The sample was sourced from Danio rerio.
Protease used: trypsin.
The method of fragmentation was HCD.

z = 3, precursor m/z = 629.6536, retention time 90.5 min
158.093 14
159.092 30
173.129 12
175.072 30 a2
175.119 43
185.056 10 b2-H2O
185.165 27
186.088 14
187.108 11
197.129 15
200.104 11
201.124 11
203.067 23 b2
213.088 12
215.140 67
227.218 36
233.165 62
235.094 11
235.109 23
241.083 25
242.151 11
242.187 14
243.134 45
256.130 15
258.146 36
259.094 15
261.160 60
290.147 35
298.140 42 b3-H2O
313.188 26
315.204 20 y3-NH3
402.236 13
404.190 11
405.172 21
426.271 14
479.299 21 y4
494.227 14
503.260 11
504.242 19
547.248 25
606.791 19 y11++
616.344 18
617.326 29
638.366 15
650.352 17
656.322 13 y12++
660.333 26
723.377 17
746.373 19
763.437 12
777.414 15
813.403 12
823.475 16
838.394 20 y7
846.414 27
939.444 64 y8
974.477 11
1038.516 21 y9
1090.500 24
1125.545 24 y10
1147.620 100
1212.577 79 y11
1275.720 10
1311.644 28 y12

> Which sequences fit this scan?
DSIFLVSSVTDEDFGKK
Probability: 0.99
Further peaks fit a co-eluting peptide: IETGVLKPGMVLTFSPAK, 3+, precursor 630.03. Ions: b2 243.134, y4 402.236, y6 650.352, y7 763.437, y11 1147.620, y12 1275.720